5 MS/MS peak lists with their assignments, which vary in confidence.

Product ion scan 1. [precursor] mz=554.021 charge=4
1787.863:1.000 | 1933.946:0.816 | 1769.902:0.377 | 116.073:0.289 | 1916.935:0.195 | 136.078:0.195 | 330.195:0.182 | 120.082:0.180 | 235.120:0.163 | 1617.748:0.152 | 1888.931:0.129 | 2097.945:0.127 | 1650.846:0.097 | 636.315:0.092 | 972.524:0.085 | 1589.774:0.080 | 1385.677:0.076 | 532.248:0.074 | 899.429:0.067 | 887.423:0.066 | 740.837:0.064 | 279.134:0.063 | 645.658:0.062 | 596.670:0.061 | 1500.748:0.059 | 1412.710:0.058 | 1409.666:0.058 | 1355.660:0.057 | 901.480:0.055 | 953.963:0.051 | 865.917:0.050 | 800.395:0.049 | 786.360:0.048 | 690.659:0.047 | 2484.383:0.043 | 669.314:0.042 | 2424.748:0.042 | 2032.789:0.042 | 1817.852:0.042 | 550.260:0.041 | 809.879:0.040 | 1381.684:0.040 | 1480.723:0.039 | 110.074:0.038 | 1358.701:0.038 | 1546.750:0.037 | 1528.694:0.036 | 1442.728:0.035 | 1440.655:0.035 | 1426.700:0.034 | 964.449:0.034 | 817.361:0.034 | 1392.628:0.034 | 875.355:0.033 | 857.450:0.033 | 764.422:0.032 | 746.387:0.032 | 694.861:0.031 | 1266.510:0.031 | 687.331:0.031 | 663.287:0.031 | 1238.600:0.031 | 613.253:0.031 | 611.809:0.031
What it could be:
#1 HPISDHEATLRCWALGFYP (confidence 45%)
#2 HPLSDHEATLRCWALGFYP (confidence 45%)
I/L variants: identical fragment masses.
Peak annotations, taking the likeliest candidate:
1787.863 → b(16)
1916.935 → b(17)-H2O
136.078 → immonium Y
330.195 → b(3)-H2O
120.082 → immonium F
235.120 → b(2)
1617.748 → b(14)
1589.774 → a(14)
532.248 → b(5)-H2O
279.134 → y(2)
645.658 → b(17)+++
865.917 → b(15)++
669.314 → b(6)-H2O
550.260 → b(5)
110.074 → immonium H
1546.750 → b(13)
1528.694 → b(13)-H2O
687.331 → b(6)

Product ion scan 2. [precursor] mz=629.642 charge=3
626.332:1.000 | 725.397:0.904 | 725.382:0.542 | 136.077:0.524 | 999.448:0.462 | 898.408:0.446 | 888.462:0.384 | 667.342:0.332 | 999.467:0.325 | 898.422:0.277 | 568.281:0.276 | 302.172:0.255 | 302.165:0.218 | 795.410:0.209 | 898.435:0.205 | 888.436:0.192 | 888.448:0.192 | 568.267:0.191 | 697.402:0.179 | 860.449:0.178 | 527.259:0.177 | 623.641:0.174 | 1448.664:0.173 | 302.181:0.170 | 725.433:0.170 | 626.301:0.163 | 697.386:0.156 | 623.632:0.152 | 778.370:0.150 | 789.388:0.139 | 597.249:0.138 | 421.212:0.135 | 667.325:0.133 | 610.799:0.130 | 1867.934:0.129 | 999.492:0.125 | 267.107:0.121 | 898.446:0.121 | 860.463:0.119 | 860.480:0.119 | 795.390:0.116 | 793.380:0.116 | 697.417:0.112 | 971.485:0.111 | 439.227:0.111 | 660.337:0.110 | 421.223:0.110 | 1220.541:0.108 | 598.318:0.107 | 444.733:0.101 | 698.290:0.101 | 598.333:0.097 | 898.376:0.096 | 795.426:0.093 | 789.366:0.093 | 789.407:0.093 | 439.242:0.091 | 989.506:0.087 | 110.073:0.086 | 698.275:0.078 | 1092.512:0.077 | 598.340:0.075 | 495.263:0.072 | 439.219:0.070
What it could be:
#1 VPRSGEVYTCQVEHPSV (confidence 99%)
PTMs: none; Calculated monoisotopic mass: 1885.8992 Da; Bonds covered: 9 of 16; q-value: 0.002
Peak annotations:
626.332 → b(6)
725.397 → b(7)
136.077 → immonium Y
999.448 → y(9)
898.408 → y(8)
888.462 → b(8)
667.342 → y(6)
302.172 → y(3)
568.267 → y(5)
697.402 → a(7)
527.259 → internal PRSGE
623.641 → precursor-H2O+++
1448.664 → b(13)
778.370 → y(7)-NH3
610.799 → b(11)++
267.107 → internal EH
860.463 → a(8)
795.390 → y(7)
793.380 → b(14)++
971.485 → b(9)-H2O
439.227 → y(4)
660.337 → b(12)++
421.223 → y(4)-H2O
444.733 → b(8)++
598.333 → a(6)
989.506 → b(9)
110.073 → immonium H
1092.512 → b(10)
495.263 → b(9)++

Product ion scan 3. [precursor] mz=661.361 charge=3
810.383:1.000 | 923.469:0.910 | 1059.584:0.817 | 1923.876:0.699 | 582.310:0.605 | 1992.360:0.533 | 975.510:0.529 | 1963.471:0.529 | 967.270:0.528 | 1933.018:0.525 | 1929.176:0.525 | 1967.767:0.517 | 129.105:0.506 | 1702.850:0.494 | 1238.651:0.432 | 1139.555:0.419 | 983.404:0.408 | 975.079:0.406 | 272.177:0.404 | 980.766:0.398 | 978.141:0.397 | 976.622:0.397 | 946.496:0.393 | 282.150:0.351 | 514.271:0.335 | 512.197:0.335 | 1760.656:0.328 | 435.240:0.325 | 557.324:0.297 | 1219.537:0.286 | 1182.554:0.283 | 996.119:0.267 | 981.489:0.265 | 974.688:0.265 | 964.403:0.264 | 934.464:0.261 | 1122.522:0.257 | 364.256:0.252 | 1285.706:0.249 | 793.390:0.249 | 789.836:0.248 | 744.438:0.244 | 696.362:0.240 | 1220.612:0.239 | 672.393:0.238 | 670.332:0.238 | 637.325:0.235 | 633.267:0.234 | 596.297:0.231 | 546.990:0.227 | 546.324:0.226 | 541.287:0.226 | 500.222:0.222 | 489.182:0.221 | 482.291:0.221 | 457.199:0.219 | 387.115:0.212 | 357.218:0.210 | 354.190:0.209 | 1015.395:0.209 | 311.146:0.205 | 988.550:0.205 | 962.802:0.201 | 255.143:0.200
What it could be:
#1 LKSGTASVVCLLNNFYPR (confidence 90%)
PTMs: none; Calculated monoisotopic mass: 1981.0455 Da; Bonds covered: 8 of 17; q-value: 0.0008
Peak annotations:
810.383 → y(6)
923.469 → y(7)
1059.584 → b(11)
582.310 → y(4)
1238.651 → y(10)
1139.555 → y(9)
272.177 → y(2)
946.496 → b(10)
435.240 → y(3)
1122.522 → y(9)-NH3
744.438 → b(8)
255.143 → y(2)-NH3

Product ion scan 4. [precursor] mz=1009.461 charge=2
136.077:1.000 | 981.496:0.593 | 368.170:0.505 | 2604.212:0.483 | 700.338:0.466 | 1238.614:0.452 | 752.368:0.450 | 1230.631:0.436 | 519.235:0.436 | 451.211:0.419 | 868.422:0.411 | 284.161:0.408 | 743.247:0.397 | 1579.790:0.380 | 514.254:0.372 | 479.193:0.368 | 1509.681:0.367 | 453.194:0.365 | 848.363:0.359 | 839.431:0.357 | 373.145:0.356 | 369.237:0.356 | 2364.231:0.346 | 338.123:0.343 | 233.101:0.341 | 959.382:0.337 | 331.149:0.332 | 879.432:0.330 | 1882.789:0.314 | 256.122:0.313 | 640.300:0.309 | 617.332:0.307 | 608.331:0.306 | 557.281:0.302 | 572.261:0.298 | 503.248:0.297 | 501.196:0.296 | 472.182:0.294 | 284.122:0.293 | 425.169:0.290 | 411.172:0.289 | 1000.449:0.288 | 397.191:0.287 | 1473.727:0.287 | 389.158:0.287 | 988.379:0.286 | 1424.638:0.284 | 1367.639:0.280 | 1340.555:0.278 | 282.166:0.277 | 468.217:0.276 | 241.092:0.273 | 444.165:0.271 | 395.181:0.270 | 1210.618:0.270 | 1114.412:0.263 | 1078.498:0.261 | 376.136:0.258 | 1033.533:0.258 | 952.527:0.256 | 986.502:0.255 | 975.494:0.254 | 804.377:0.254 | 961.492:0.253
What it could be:
#1 MEPRAPWIEQEGPEYW (confidence 90%)
PTMs: none; Calculated monoisotopic mass: 2016.9040 Da; Bonds covered: 8 of 15; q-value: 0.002
Peak annotations:
136.077 → immonium Y
981.496 → b(8)
368.170 → y(2)
1238.614 → b(10)
752.368 → b(13)-H2O++
868.422 → b(7)
514.254 → b(4)
479.193 → y(3)-H2O
233.101 → a(2)
879.432 → y(14)++
557.281 → internal WIEQ
1000.449 → precursor-H2O++
1424.638 → b(12)
1367.639 → b(11)
1210.618 → a(10)

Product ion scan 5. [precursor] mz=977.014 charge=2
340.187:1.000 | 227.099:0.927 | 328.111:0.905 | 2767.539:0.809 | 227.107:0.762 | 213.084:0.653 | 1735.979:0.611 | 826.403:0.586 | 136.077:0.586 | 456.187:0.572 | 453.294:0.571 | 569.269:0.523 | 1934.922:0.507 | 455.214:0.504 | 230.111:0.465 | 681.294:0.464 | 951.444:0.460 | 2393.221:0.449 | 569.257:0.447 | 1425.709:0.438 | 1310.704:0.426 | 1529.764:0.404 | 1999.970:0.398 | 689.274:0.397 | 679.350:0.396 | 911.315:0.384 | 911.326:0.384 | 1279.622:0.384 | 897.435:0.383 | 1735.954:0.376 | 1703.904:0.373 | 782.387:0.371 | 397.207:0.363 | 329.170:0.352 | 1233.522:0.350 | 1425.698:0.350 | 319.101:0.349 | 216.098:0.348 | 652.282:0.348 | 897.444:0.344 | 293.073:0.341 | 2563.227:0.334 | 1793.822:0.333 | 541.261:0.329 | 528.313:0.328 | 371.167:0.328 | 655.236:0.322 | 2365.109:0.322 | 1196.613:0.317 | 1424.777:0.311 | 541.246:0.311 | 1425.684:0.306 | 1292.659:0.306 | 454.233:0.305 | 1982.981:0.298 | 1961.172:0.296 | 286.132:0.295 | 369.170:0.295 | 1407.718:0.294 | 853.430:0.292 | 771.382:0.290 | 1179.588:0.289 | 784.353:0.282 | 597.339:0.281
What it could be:
#1 DPDQITNIAKTIDPELLG (confidence 90%)
PTMs: none; Calculated monoisotopic mass: 1952.0102 Da; Bonds covered: 8 of 17; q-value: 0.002
Peak annotations:
340.187 → internal PEL
328.111 → b(3)
213.084 → b(2)
826.403 → b(15)++
455.214 → internal IDPE
951.444 → b(9)-NH3
569.257 → b(5)
1425.709 → b(13)
1310.704 → b(12)
897.435 → b(8)
652.282 → b(6)-H2O
541.261 → a(5)
528.313 → y(5)
1292.659 → b(12)-H2O
454.233 → internal PDQI
1407.718 → b(13)-H2O
1179.588 → b(11)-H2O
784.353 → b(7)

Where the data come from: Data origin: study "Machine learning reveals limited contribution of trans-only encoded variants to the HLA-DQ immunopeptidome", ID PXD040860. The sample analysed here came from Homo sapiens. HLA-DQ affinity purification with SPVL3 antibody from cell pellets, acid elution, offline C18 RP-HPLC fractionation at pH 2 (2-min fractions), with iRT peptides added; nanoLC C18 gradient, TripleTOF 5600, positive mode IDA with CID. Enzyme: none (no digestion step). Acquisition instrument: TripleTOF 5600.